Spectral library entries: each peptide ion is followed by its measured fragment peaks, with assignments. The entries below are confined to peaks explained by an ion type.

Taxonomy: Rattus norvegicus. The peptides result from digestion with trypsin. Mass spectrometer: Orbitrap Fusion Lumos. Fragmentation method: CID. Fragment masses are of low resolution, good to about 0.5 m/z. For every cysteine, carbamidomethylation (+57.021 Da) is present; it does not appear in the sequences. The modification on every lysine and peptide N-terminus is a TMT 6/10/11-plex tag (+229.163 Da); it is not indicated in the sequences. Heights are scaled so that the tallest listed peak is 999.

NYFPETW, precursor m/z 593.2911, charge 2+
188.13=65 "y1-17"
205.11=95 "y1"
306.17=135 "y2"
507.27=29 "b2"
514.34=31 "y4-18"
532.22=512 "y4"
533.11=28 "y4 isotope"
584.34=999 "precursor-18^2"
654.42=605 "b3"
679.27=29 "y5"
880.42=256 "b5"
981.52=487 "b6"
Confidence: 0.98

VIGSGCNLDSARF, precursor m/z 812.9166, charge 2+
301.24=116 "a1"
329.27=235 "b1"
442.24=139 "b2"
480.23=571 "y4"
595.19=66 "y5"
730.40=384 "b12^2"
803.91=362 "precursor-18^2"
917.43=119 "b7"
1030.68=291 "b8"
1031.57=82 "b8 isotope"
1126.50=102 "y10"
1145.63=999 "b9"
1183.57=439 "y11"
1184.38=66 "y11 isotope"
1232.56=71 "b10"
1296.65=614 "y12"
Confidence: 0.99